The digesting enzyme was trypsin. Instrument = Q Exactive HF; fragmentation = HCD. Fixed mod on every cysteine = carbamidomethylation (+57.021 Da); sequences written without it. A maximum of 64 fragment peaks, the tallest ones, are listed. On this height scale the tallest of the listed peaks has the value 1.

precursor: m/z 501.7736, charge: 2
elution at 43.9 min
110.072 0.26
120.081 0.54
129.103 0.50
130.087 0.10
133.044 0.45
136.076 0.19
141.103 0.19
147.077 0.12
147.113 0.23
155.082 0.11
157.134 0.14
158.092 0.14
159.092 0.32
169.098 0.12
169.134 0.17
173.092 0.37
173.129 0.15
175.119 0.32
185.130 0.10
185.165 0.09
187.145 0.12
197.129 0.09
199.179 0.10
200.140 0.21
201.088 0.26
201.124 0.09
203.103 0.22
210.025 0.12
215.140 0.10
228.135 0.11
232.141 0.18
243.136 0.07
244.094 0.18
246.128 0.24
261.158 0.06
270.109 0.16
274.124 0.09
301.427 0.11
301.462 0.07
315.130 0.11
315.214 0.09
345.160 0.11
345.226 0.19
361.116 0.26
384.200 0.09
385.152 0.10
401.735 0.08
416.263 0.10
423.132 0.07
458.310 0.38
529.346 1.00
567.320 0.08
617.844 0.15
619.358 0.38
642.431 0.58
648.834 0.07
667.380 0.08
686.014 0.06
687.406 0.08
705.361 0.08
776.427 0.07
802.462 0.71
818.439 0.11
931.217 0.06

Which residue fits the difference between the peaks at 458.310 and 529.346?
The two peaks differ by 71.036; this matches alanine (A), residue mass 71.037.

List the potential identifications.
AECLALLGR
Est. probability: 99%

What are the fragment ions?
529.346	y5
802.462	y7
642.431	y6
133.044	C(cam) immonium
458.310	y4
173.092	a2
175.119	y1
361.116	b3
201.088	b2
345.226	y3
232.141	y2
158.092	y1-NH3
345.160	CLA internal
401.735	y7 2+